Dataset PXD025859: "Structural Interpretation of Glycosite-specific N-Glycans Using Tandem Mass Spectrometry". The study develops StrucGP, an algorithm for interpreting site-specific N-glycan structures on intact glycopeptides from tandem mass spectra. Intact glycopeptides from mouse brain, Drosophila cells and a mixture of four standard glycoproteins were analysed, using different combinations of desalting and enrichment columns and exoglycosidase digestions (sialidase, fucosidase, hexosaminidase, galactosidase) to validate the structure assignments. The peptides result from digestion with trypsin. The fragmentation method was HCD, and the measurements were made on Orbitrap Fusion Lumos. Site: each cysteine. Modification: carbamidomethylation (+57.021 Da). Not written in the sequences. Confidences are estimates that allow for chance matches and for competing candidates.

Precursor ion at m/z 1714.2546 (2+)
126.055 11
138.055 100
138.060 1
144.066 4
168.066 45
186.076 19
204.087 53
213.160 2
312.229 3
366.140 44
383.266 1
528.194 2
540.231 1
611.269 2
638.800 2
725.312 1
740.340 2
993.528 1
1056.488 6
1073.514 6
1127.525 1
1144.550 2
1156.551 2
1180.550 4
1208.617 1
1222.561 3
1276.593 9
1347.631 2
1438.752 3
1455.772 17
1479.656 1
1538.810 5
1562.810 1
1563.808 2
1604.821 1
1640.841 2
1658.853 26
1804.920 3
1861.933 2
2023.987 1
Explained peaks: {"138.06": "oxonium HexNAc fragment", "144.07": "oxonium HexNAc fragment", "168.07": "oxonium HexNAc-2H2O", "186.08": "oxonium HexNAc-H2O", "204.09": "oxonium HexNAc", "213.16": "b2", "312.23": "b3", "366.14": "oxonium HexHexNAc", "383.27": "b4", "528.19": "oxonium Hex2HexNAc", "540.23": "int PPSEE", "611.27": "int PPSEEA", "993.53": "b10", "1056.49": "y10-NH3", "1073.51": "y10", "1127.53": "y11-NH3", "1144.55": "y11", "1208.62": "b12", "1455.77": "Y0", "1658.85": "Y1", "1804.92": "Y1+Fuc", "1861.93": "Y2", "2023.99": "Y3"}
Call: VLVAPPSEEAN[Glycan:HexNAc5Hex5Fuc1]TTK [90%]
Chemical formula: C139H231N21O77 | Precursor mass error: +4.1 ppm | Share of listed intensity explained: 87% | Cleavages seen: 5 of 13 | Taxon: Mus musculus | Neutral mass: 3426.495 Da | Order not shown by the fragments: V1-L2, P5-A10, N11-T12, T13-K14